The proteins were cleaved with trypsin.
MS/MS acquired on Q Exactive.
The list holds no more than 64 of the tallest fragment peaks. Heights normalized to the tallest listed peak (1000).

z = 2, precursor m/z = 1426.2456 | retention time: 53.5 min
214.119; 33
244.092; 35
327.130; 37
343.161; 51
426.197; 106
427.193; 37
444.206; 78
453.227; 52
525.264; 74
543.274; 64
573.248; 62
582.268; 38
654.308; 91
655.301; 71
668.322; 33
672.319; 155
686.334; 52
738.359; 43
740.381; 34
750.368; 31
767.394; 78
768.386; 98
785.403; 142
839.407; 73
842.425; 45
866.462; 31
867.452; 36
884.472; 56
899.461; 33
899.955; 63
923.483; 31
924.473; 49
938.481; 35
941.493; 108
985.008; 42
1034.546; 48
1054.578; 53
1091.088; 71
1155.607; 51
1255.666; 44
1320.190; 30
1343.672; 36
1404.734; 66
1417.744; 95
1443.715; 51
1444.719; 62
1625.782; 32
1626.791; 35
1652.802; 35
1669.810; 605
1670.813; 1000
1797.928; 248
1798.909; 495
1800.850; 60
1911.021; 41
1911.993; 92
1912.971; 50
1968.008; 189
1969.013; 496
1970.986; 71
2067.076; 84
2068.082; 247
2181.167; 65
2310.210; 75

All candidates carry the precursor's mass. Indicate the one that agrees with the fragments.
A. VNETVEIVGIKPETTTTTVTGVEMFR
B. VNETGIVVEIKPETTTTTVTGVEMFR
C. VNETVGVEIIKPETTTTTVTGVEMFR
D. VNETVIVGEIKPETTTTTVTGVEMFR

A = VNETVEIVGIKPETTTTTVTGVEMFR.

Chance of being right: 0.99
Interpreted peaks: b2 at 214.119, internal NE at 244.092, b3 at 343.161, b4-H2O at 426.197, b4 at 444.206, y3 at 453.227, b5-H2O at 525.264, b5 at 543.274, y4 at 582.268, b6-H2O at 654.308, b6 at 672.319, y6 at 738.359, b7-H2O at 767.394, b7 at 785.403, y7 at 839.407, b8-H2O at 866.462, b8-NH3 at 867.452, b8 at 884.472, y16++ at 899.461, y16++ 13C at 899.955, b9-H2O at 923.483, b9-NH3 at 924.473, y8 at 938.481, b9 at 941.493, b10 at 1054.578, y13 at 1443.715, y13 13C at 1444.719, y15 at 1669.810, y15 13C at 1670.813, y18 at 1968.008, y19 at 2067.076